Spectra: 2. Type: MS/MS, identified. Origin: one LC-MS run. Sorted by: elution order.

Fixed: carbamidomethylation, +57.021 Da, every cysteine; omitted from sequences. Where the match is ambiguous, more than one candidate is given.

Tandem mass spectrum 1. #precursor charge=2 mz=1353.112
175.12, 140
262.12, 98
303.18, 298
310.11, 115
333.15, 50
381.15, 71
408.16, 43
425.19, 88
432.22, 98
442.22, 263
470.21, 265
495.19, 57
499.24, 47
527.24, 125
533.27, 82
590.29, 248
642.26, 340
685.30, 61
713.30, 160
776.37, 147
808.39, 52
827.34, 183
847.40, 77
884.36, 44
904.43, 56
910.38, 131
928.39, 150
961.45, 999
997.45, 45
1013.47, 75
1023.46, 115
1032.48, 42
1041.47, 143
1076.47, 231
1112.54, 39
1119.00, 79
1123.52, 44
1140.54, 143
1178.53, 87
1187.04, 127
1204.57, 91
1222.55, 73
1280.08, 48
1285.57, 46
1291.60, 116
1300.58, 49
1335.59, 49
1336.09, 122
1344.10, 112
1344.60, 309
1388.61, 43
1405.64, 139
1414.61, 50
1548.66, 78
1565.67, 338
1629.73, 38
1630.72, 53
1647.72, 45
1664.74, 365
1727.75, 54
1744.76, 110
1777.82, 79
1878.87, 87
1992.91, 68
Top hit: FNAHGDANTIVCNSKDGGAWGTEQR
Probability correct: 0.99
Bond coverage: 23 of 24; Source protein: Galectin-1 (LGALS1, P09382); Measured neutral mass: 2704.209 Da
Peak assignments:
y(1): 175.12
b(2): 262.12
y(2): 303.18
internal HGD: 310.11
b(3): 333.15
internal AHGD: 381.15
y(3): 432.22
a(4): 442.22
b(4): 470.21
a(5): 499.24
b(5): 527.24
y(4): 533.27
y(5): 590.29
b(6): 642.26
a(7): 685.30
b(7): 713.30
y(6): 776.37
b(8): 827.34
y(7): 847.40
y(8): 904.43
b(9)-H2O: 910.38
b(9): 928.39
y(9): 961.45
a(10): 1013.47
b(10)-H2O: 1023.46
y(19)²⁺: 1032.48
b(10): 1041.47
y(10): 1076.47
a(11): 1112.54
b(11)-NH3: 1123.52
b(11): 1140.54
y(22)-NH3²⁺: 1178.53
y(22)²⁺: 1187.04
y(11): 1204.57
y(23)²⁺: 1222.55
y(12): 1291.60
b(12): 1300.58
p-H2O²⁺: 1344.10
p-NH3²⁺: 1344.60
y(13)-NH3: 1388.61
y(13): 1405.64
b(13): 1414.61
y(14)-NH3: 1548.66
y(14): 1565.67
b(15): 1629.73
y(15)-NH3: 1647.72
y(15): 1664.74
b(16)-NH3: 1727.75
b(16): 1744.76
y(16): 1777.82
y(17): 1878.87
y(18): 1992.91

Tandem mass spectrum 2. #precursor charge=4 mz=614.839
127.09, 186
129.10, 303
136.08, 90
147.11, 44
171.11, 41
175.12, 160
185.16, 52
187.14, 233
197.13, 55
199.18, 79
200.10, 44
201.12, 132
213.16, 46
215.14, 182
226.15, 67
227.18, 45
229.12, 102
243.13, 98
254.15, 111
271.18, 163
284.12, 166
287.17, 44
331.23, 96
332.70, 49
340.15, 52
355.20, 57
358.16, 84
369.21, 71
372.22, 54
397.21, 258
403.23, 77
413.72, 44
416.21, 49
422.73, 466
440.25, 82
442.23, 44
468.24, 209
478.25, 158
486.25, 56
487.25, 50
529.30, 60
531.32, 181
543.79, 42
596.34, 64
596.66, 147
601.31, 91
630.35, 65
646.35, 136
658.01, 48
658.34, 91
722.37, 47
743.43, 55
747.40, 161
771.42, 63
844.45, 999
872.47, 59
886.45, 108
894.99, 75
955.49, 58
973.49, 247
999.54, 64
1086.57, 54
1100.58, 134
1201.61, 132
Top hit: [Carbamyl]-VKTLTGKEIEIDIEPTDKVER
Probability correct: 0.99
Bond coverage: 13 of 20; Source protein: Ubiquitin-like protein NEDD8 (NEDD8, Q15843); Measured neutral mass: 2455.327 Da
Peak assignments:
b(2)-H2O²⁺: 127.09
y(1): 175.12
internal TL-CO: 187.14
internal TL-H2O: 197.13
internal ID-CO: 201.12
internal TL: 215.14
internal ID: 229.12
internal EI: 243.13
b(2)-NH3: 254.15
b(2): 271.18
internal TGK: 287.17
internal EID-H2O: 340.15
b(3)-NH3: 355.20
internal EID: 358.16
b(3): 372.22
y(3): 403.23
y(7)-H2O²⁺: 413.72
internal TGKE: 416.21
y(7)²⁺: 422.73
internal PTDK: 442.23
y(8)-H2O²⁺: 478.25
y(8)²⁺: 487.25
y(4): 531.32
y(9)²⁺: 543.79
y(10)²⁺: 601.31
y(5): 646.35
y(17)³⁺: 658.01
y(17)³⁺ M+1: 658.34
y(12)²⁺: 722.37
y(6): 747.40
y(7): 844.45
y(8)-H2O: 955.49
y(8): 973.49
y(9): 1086.57
y(10): 1201.61

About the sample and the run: Taxon: Homo sapiens. Digest: trypsin. MS2 fragmentation method: HCD.